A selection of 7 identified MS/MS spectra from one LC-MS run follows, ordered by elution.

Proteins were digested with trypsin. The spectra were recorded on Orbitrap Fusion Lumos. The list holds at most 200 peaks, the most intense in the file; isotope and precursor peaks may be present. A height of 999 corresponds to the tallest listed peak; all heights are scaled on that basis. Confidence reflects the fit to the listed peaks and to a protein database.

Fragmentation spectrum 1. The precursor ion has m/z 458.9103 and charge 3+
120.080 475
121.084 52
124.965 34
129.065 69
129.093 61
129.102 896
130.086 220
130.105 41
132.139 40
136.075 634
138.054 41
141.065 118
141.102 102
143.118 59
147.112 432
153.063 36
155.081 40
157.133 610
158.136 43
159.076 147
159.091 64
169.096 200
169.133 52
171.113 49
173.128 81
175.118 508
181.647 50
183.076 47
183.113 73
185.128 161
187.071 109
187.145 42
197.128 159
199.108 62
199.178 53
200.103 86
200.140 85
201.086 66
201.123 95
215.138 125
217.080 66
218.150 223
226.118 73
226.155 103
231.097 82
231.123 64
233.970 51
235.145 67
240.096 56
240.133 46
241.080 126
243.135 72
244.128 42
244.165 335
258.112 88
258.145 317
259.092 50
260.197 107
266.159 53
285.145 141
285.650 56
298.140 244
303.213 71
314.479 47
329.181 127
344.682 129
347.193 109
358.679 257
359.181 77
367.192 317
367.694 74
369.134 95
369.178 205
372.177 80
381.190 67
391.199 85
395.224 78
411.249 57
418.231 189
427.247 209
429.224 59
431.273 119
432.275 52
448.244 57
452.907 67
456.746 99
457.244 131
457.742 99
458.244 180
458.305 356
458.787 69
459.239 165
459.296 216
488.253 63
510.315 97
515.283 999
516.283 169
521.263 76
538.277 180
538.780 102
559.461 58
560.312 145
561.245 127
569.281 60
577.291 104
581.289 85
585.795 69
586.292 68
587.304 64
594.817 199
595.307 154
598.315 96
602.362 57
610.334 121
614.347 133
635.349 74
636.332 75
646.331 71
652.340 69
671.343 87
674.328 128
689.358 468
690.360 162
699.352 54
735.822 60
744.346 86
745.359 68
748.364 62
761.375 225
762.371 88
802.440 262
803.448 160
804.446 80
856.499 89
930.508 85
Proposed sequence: KHANFYVPAEAK
Reliability: confident
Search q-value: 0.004
Fragment ions:
120.080 → immonium F
121.084 → immonium F iso1
129.102 → y(1)-H2O
130.086 → y(1)-NH3
130.105 → y(1)-H2O iso1
136.075 → immonium Y
147.112 → y(1)
200.140 → y(2)-H2O
201.123 → y(2)-NH3
218.150 → y(2)
258.145 → y(5)++
266.159 → b(2)
298.140 → PAE internal
329.181 → y(3)-H2O
347.193 → y(3)
369.178 → PAEA internal
381.190 → b(6)++
418.231 → y(4)
452.907 → precursor-H2O+++
515.283 → y(5)
516.283 → y(5) iso1
581.289 → b(5)-NH3
598.315 → b(5)
614.347 → y(6)
744.346 → b(6)-NH3
761.375 → b(6)

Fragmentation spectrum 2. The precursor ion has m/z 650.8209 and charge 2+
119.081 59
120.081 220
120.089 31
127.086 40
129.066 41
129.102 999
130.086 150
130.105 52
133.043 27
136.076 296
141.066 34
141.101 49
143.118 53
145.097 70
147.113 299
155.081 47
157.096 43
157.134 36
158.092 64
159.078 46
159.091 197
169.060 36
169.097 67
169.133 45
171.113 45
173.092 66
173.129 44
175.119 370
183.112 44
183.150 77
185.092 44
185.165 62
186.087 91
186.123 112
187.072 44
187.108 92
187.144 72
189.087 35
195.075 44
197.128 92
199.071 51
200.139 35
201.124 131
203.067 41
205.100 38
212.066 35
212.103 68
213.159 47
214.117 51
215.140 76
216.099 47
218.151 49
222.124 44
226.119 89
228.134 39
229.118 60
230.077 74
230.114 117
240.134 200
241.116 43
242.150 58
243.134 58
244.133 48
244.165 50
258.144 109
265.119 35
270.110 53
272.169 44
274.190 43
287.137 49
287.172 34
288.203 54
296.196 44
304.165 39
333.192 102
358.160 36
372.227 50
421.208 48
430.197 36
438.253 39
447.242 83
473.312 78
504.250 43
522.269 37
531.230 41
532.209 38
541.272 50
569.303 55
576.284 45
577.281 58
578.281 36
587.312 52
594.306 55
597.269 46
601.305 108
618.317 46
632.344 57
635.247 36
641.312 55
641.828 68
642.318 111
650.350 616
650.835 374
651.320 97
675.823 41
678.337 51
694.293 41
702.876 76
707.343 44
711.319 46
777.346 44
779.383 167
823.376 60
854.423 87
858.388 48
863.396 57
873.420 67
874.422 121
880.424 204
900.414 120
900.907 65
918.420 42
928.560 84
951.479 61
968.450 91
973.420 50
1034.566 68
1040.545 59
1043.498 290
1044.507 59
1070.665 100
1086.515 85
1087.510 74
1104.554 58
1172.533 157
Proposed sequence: KEYTGQFNWK
Reliability: confident
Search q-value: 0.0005
Fragment ions:
120.081 → immonium F
129.102 → y(1)-H2O
130.086 → y(1)-NH3
130.105 → y(1)-H2O iso1
136.076 → immonium Y
147.113 → y(1)
159.091 → immonium W
240.134 → b(2)-H2O
241.116 → b(2)-NH3
258.144 → b(2)
287.137 → TGQ internal
333.192 → y(2)
421.208 → b(3)
447.242 → y(3)
504.250 → b(4)-H2O
577.281 → y(4)-NH3
578.281 → y(4)-NH3 iso1
594.306 → y(4)
642.318 → precursor-NH3++
707.343 → b(6)
779.383 → y(6)
863.396 → y(7)-NH3
880.424 → y(7)
968.450 → b(8)
1043.498 → y(8)
1044.507 → y(8) iso1
1172.533 → y(9)

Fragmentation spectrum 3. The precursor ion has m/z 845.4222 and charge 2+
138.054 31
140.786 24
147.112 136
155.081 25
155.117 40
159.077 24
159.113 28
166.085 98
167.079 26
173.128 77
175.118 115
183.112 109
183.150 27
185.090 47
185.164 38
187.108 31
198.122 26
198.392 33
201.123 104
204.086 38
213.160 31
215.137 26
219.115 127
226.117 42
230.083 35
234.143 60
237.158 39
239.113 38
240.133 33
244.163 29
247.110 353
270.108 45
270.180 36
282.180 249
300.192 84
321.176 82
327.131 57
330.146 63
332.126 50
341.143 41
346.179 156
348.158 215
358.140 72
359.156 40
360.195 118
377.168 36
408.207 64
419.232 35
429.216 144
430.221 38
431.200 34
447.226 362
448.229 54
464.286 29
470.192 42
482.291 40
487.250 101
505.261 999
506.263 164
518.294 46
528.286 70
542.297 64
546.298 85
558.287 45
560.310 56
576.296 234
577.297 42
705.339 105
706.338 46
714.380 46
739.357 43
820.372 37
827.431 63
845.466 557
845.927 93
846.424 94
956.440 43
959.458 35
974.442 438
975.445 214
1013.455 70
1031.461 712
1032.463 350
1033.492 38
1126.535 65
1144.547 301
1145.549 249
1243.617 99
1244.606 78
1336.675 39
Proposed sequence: VTVM[Oxidation]VLGPGDEAPSSSK
Reliability: confident
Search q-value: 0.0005
Fragment ions:
147.112 → y(1)
155.081 → GP internal
167.079 → PS-H2O internal
173.128 → a(2)
183.112 → b(2)-H2O
185.090 → PS internal
185.164 → VL-CO internal
201.123 → b(2)
213.160 → VL internal
219.115 → VM[Oxidation]-CO internal
234.143 → y(2)
247.110 → VM[Oxidation] internal
270.108 → PGD internal
270.180 → VLG internal
282.180 → b(3)-H2O
300.192 → b(3)
321.176 → y(3)
327.131 → GPGD internal
330.146 → TVM[Oxidation]-H2O internal
346.179 → VM[Oxidation]V internal
348.158 → TVM[Oxidation] internal
359.156 → PSSS internal
360.195 → M[Oxidation]VL internal
408.207 → y(4)
419.232 → a(4)
429.216 → b(4)-H2O
430.221 → b(4)-H2O iso1
447.226 → b(4)
448.229 → b(4) iso1
487.250 → y(5)-H2O
505.261 → y(5)
506.263 → y(5) iso1
528.286 → b(5)-H2O
546.298 → b(5)
558.287 → y(6)-H2O
576.296 → y(6)
577.297 → y(6) iso1
705.339 → y(7)
706.338 → y(7) iso1
820.372 → y(8)
956.440 → y(10)-H2O
974.442 → y(10)
975.445 → y(10) iso1
1013.455 → y(11)-H2O
1031.461 → y(11)
1032.463 → y(11) iso1
1126.535 → y(12)-H2O
1144.547 → y(12)
1145.549 → y(12) iso1
1243.617 → y(13)

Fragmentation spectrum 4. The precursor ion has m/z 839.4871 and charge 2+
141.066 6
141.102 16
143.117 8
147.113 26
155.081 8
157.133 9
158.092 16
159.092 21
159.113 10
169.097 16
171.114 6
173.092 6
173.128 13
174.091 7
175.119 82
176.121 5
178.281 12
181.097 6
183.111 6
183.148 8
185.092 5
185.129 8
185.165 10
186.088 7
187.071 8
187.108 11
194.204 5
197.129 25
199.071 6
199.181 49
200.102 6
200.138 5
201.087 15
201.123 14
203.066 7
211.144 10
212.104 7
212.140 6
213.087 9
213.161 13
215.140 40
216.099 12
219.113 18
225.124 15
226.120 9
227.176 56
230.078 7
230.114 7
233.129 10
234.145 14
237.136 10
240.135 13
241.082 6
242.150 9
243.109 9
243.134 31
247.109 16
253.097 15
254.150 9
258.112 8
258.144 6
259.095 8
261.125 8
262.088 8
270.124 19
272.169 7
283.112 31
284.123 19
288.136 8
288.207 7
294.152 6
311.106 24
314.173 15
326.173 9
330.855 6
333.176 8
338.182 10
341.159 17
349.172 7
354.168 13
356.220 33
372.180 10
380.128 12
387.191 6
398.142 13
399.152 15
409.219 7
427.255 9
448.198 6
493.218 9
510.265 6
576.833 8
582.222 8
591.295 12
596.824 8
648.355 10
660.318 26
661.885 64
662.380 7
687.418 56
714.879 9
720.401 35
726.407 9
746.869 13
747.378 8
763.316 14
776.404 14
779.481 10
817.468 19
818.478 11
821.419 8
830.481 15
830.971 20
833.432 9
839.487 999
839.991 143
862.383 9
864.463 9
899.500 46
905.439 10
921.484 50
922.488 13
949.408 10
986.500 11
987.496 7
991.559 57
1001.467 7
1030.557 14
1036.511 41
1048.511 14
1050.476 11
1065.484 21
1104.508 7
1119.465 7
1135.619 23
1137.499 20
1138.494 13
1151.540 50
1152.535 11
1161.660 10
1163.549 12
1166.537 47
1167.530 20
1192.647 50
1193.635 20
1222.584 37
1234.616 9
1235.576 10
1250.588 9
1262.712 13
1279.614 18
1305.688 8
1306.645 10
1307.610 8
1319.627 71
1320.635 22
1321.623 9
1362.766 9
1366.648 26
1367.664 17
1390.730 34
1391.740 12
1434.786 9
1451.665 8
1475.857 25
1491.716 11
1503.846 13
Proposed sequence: LLELGPRPDVATQIR
Reliability: confident
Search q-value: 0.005
Fragment ions:
158.092 → y(1)-NH3
175.119 → y(1)
176.121 → y(1) iso1
199.181 → a(2)
227.176 → b(2)
288.207 → y(2)
356.220 → b(3)
387.191 → DVAT internal
576.833 → y(10)++
596.824 → y(11)-NH3++
661.885 → y(12)++
662.380 → y(12)++ iso1
687.418 → y(6)
726.407 → y(13)++
779.481 → b(7)
830.481 → precursor-H2O++
830.971 → precursor-NH3++
839.487 → precursor++
839.991 → precursor++ iso1
899.500 → y(8)
991.559 → b(9)
1135.619 → y(10)-NH3
1161.660 → b(11)
1192.647 → y(11)-NH3
1262.712 → b(12)
1434.786 → y(13)-NH3
1475.857 → a(14)
1503.846 → b(14)

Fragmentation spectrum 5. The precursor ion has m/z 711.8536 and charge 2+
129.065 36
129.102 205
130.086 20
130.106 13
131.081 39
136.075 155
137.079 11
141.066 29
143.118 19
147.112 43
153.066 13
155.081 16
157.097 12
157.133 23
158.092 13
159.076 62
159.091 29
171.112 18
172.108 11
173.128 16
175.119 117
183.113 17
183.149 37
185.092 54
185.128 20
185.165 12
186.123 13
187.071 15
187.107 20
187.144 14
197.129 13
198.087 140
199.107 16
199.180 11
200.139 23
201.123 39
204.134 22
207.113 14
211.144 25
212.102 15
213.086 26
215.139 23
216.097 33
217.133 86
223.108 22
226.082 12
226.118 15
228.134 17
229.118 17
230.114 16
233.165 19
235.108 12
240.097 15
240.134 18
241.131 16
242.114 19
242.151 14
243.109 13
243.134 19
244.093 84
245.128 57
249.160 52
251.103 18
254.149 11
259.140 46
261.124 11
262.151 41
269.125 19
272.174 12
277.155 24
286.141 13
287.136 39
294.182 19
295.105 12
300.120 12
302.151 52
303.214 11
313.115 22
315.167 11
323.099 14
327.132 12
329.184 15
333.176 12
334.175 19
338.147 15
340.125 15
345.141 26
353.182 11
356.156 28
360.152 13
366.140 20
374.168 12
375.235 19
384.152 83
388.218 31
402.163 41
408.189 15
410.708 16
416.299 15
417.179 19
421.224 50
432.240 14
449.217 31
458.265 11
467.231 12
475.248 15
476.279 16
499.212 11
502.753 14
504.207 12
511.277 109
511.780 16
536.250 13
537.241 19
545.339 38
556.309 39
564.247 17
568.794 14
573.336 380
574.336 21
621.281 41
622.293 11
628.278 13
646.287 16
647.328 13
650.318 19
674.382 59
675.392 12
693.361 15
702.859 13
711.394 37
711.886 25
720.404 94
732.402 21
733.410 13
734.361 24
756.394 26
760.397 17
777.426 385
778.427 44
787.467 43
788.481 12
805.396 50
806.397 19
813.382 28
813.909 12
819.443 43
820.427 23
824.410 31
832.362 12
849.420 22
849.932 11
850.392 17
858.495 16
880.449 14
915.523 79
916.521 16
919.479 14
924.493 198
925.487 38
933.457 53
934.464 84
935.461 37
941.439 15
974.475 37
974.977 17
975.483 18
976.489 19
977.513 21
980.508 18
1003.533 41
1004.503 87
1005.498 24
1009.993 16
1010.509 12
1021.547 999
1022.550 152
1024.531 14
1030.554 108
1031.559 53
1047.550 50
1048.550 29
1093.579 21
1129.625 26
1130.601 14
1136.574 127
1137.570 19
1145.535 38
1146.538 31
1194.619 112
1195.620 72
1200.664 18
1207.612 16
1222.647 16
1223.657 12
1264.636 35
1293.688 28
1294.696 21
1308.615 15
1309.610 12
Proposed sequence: GTGADPFGFPTISR
Reliability: confident
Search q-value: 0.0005
Fragment ions:
129.065 → GA internal
131.081 → a(2)
141.066 → b(2)-H2O
158.092 → y(1)-NH3
159.076 → b(2)
171.112 → PT-CO internal
173.128 → IS-CO internal
175.119 → y(1)
183.113 → IS-H2O internal
185.092 → DP-CO internal
187.071 → AD internal
187.144 → TI-CO internal
197.129 → TI-H2O internal
198.087 → b(3)-H2O
199.107 → PT internal
201.123 → IS internal
212.102 → TGA-H2O internal
213.086 → DP internal
215.139 → TI internal
216.097 → b(3)
230.114 → TGA internal
244.093 → GAD internal
245.128 → y(2)-NH3
259.140 → a(4)
262.151 → y(2)
269.125 → b(4)-H2O
287.136 → b(4)
302.151 → PFG internal
345.141 → TGAD internal
374.168 → a(5)
375.235 → y(3)
384.152 → b(5)-H2O
402.163 → b(5)
417.179 → DPFG internal
449.217 → PFGF internal
476.279 → y(4)
499.212 → b(6)
511.277 → y(9)++
511.780 → y(9)++ iso1
556.309 → y(5)-NH3
568.794 → y(10)++
573.336 → y(5)
574.336 → y(5) iso1
628.278 → b(7)-H2O
646.287 → b(7)
720.404 → y(6)
760.397 → y(7)-NH3
777.426 → y(7)
778.427 → y(7) iso1
832.362 → b(9)-H2O
924.493 → y(8)
1003.533 → y(9)-H2O
1021.547 → y(9)
1022.550 → y(9) iso1
1136.574 → y(10)
1137.570 → y(10) iso1
1207.612 → y(11)
1264.636 → y(12)
Probable second peptide in the scan: KVFIDSAIEMLR, charge 2, m/z 711.40; its peaks: y(6) 732.402, y(7) 819.443, y(8) 934.464, y(9) 1047.550, y(10) 1194.619, y(11) 1293.688

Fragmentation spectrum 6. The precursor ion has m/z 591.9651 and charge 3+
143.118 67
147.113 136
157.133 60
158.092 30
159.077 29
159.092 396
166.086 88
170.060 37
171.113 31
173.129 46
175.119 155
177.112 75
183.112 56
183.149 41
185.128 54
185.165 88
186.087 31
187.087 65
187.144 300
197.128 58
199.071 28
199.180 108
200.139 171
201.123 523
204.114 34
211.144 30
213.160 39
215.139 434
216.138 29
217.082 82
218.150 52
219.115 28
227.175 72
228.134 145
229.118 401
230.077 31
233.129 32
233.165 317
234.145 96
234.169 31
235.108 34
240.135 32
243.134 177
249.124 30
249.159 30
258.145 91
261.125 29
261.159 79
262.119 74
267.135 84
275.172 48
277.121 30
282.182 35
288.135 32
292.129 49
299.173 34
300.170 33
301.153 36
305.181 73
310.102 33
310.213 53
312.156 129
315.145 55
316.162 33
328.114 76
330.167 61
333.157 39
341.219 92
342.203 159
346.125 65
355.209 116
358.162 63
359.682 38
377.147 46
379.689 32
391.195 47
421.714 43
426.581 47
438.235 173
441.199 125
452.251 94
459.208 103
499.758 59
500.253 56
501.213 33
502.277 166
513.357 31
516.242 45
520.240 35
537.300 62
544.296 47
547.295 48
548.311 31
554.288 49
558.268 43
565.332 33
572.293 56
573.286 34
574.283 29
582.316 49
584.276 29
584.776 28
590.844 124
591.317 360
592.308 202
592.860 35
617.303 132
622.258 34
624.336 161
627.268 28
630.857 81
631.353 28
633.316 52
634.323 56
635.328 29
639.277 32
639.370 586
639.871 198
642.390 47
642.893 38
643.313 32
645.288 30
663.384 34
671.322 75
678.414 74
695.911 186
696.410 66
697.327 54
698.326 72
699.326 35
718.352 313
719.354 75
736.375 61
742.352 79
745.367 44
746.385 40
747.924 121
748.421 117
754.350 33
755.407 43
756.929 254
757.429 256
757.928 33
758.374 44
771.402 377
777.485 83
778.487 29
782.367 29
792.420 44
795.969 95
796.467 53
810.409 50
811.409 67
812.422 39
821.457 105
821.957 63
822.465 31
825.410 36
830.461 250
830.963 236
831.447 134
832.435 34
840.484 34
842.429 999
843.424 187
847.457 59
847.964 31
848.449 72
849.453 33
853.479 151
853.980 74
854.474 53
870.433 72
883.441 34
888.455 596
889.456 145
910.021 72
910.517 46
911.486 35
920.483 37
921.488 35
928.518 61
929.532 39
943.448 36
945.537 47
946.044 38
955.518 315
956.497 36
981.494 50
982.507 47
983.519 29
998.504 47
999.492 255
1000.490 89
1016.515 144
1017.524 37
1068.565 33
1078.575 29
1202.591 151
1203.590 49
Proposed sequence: LEDTLWQGLTDFHAK
Reliability: confident
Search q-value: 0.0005
Fragment ions:
147.113 → y(1)
159.092 → immonium W
200.139 → y(2)-H2O
201.123 → y(2)-NH3
215.139 → a(2)
218.150 → y(2)
243.134 → b(2)
299.173 → QGL internal
328.114 → EDT-H2O internal
330.167 → a(3)
346.125 → EDT internal
355.209 → y(3)
358.162 → b(3)
359.682 → y(6)++
441.199 → b(4)-H2O
459.208 → b(4)
499.758 → y(9)-H2O++
500.253 → y(9)-NH3++
501.213 → TDFH internal
502.277 → y(4)
516.242 → DTLW internal
544.296 → a(5)
572.293 → b(5)
617.303 → y(5)
718.352 → y(6)
719.354 → y(6) iso1
758.374 → b(6)
888.455 → y(8)
889.456 → y(8) iso1
943.448 → b(8)
998.504 → y(9)-H2O
999.492 → y(9)-NH3
1000.490 → y(9)-NH3 iso1
1016.515 → y(9)
1017.524 → y(9) iso1
1202.591 → y(10)
1203.590 → y(10) iso1
Probable second peptide in the scan: GPVREGDVLTLLESER, charge 3, m/z 590.65; its peaks: y(1) 175.119, y(3) 391.195, y(4) 520.240, y(5) 633.316, b(8) 810.409, y(7) 847.457

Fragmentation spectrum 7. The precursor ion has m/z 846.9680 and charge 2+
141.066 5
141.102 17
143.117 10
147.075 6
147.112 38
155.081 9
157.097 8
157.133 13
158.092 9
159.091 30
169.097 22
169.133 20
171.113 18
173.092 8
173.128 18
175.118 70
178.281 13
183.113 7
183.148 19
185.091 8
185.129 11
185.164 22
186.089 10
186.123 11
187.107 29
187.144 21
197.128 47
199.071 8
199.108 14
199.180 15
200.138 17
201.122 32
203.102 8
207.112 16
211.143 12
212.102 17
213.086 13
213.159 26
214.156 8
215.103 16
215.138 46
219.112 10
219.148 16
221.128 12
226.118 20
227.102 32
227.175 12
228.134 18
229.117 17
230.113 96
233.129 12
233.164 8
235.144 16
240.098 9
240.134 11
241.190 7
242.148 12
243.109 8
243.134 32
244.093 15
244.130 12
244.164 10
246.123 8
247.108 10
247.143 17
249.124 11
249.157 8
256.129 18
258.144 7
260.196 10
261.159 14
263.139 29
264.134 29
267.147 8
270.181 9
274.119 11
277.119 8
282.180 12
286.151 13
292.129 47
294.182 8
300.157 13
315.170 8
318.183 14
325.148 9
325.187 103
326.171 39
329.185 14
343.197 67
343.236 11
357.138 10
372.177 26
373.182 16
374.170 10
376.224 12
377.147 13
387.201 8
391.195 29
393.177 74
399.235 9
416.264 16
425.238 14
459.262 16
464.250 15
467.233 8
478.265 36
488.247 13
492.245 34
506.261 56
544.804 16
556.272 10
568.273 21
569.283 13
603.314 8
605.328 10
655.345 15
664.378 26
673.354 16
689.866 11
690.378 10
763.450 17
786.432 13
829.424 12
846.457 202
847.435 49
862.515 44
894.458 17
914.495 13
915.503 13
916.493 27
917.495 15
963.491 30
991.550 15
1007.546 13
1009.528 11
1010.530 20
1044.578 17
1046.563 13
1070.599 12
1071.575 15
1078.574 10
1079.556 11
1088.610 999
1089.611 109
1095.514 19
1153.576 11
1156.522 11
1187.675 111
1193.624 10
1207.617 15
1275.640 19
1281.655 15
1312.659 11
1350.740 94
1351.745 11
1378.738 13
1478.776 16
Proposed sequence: ITQYVPEVVTFIQR
Reliability: confident
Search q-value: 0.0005
Fragment ions:
158.092 → y(1)-NH3
173.128 → VT-CO internal
175.118 → y(1)
183.113 → VT-H2O internal
187.144 → a(2)
197.128 → b(2)-H2O
199.108 → PE-CO internal
201.122 → VT internal
212.102 → TQ-H2O internal
214.156 → IQ-CO internal
215.138 → b(2)
221.128 → TF-CO internal
227.102 → PE internal
229.117 → EV internal
230.113 → TQ internal
233.164 → FI-CO internal
235.144 → YV-CO internal
242.148 → IQ internal
249.124 → TF internal
261.159 → FI internal
263.139 → YV internal
264.134 → QY-CO internal
286.151 → y(2)-NH3
292.129 → QY internal
325.187 → b(3)-H2O
326.171 → b(3)-NH3
343.197 → b(3)
391.195 → QYV internal
393.177 → TQY internal
399.235 → y(3)-NH3
416.264 → y(3)
425.238 → VPEV internal
478.265 → a(4)
488.247 → b(4)-H2O
492.245 → TQYV internal
506.261 → b(4)
544.804 → y(9)++
605.328 → b(5)
664.378 → y(5)
673.354 → PEVVTF internal
763.450 → y(6)
862.515 → y(7)
991.550 → y(8)
1070.599 → y(9)-H2O
1071.575 → y(9)-NH3
1088.610 → y(9)
1089.611 → y(9) iso1
1187.675 → y(10)
1350.740 → y(11)
1351.745 → y(11) iso1
1478.776 → y(12)